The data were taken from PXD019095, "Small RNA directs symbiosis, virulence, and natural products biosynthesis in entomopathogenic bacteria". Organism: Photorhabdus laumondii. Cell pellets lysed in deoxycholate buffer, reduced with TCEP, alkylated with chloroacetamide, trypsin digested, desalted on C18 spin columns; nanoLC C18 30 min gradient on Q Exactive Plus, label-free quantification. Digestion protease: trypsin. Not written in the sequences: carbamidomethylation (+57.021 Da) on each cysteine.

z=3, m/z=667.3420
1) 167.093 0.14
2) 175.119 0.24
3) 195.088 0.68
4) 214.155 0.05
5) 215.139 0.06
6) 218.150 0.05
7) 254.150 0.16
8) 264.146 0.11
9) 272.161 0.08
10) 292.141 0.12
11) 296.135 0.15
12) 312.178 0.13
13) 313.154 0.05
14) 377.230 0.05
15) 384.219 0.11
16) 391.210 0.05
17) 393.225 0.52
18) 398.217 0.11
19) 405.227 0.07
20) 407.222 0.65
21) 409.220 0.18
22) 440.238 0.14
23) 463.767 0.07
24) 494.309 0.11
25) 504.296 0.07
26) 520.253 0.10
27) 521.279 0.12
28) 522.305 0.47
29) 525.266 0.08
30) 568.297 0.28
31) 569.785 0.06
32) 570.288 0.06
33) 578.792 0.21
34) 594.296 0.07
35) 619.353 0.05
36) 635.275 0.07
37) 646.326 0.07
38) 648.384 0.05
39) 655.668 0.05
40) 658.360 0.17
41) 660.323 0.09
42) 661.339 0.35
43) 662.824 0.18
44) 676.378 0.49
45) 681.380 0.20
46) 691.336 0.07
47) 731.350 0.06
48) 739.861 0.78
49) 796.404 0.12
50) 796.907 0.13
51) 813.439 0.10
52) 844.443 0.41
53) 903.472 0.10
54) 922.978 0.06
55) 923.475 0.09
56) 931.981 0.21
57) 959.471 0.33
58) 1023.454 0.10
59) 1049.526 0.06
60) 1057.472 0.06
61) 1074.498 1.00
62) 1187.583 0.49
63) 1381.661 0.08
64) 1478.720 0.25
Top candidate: HGTLLPGHIDDYLQQHR, 0.99
Chemical formula: C88H134N28O26; Monoisotopic mass: 1999.0024 Da; Mass error: +0.9 ppm; Share of listed intensity explained: 88%; Backbone bonds with an ion: 16 of 16; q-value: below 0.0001; Source protein: Dihydrolipoamide acetyltransferase component of pyruvate dehydrogenase complex (GPY51_15775, A0A6L9JTY4); Organism: Photorhabdus laumondii; Precursor neutral mass: 1999.004 Da
Annotation: 167.093 (a2) | 175.119 (y1) | 195.088 (b2) | 215.139 (internal TL) | 254.150 (internal GTL-H2O) | 272.161 (internal GTL) | 292.141 (internal PGH) | 296.135 (b3) | 312.178 (y2) | 391.210 (b4-H2O) | 398.217 (b8-H2O++) | 405.227 (internal LPGH) | 407.222 (b8++) | 409.220 (b4) | 440.238 (y3) | 463.767 (b9++) | 494.309 (a5) | 504.296 (b5-H2O) | 520.253 (internal PGHID) | 521.279 (b10++) | 522.305 (b5) | 568.297 (y4) | 569.785 (b11-H2O++) | 570.288 (b11-H2O++ M+1) | 578.792 (b11++) | 594.296 (y9++) | 619.353 (b6) | 635.275 (internal PGHIDD) | 648.384 (a7) | 660.323 (b12++) | 661.339 (precursor-H2O+++) | 662.824 (y10++) | 676.378 (b7) | 681.380 (y5) | 691.336 (y11++) | 731.350 (y12-NH3++) | 739.861 (y12++) | 796.404 (y13++) | 796.907 (y13++ M+1) | 813.439 (b8) | 844.443 (y6) | 903.472 (y15++) | 922.978 (y16-H2O++) | 923.475 (y16-NH3++) | 931.981 (y16++) | 959.471 (y7) | 1057.472 (y8-NH3) | 1074.498 (y8) | 1187.583 (y9) | 1381.661 (y11) | 1478.720 (y12)